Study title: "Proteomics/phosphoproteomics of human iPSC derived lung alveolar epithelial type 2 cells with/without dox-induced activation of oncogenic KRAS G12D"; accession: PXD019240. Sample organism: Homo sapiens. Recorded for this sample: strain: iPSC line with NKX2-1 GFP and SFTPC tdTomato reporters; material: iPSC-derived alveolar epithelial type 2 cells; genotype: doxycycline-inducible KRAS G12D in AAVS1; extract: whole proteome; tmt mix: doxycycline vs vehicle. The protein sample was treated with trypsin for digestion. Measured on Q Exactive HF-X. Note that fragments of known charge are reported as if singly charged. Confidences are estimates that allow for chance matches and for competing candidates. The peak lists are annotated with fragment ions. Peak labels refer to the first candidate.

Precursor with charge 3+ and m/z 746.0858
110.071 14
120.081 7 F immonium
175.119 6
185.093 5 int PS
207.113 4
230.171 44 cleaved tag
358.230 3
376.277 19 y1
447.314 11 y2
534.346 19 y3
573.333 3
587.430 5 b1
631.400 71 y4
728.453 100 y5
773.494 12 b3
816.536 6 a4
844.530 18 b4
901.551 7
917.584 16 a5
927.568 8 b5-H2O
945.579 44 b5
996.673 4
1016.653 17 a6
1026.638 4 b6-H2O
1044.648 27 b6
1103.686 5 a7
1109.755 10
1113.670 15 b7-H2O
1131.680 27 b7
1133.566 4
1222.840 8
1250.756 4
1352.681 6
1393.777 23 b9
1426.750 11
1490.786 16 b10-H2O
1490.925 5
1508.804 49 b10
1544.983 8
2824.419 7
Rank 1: [TMT6plex]-K[TMT6plex]GEATVSFDDPPSAK[TMT6plex]
How sure: confident
Mods: a TMT 6/10/11-plex tag on the N-terminus, a TMT 6/10/11-plex tag on K1 and a TMT 6/10/11-plex tag on K15
Elemental formula: C91[13C]12H165N20[15N]3O31
Theoretical neutral mass: 2235.2355 Da
Explained intensity: 84%
Cleavages seen: 12 of 14
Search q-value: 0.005
Neutral mass: 2235.236 Da
Specificity: one end was not made by the enzyme